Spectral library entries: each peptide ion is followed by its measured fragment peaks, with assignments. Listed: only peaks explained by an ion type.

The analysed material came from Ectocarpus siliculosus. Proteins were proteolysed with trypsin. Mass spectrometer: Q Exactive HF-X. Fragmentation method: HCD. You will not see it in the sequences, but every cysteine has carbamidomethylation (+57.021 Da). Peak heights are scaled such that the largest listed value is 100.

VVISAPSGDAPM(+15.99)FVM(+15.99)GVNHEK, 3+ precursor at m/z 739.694
[171.149, 93][a_2] [183.113, 20][IS-H2O internal] [199.144, 100][b_2] [201.124, 11][IS internal] [258.145, 14][y_2-H2O] [312.228, 14][b_3]
[357.141, 44][PSGD internal] [381.253, 13][b_4-H2O] [413.214, 12][y_3] [428.178, 38][PSGDA internal] [527.257, 18][y_4] [628.808, 19][y_11-CH4SO++]
[660.807, 27][y_11++] [683.349, 21][y_6] [696.325, 12][y_12++] [766.385, 13][y_7-CH4SO] [782.354, 9][y_14++] [830.383, 26][y_7]
[842.393, 54][y_16-CH4SO++] [865.886, 12][y_16-NH3++] [874.392, 64][y_16++] [929.447, 11][y_8] [1076.519, 11][y_9] [1256.609, 36][y_11-CH4SO]
[1320.608, 32][y_11]
Conf.: confident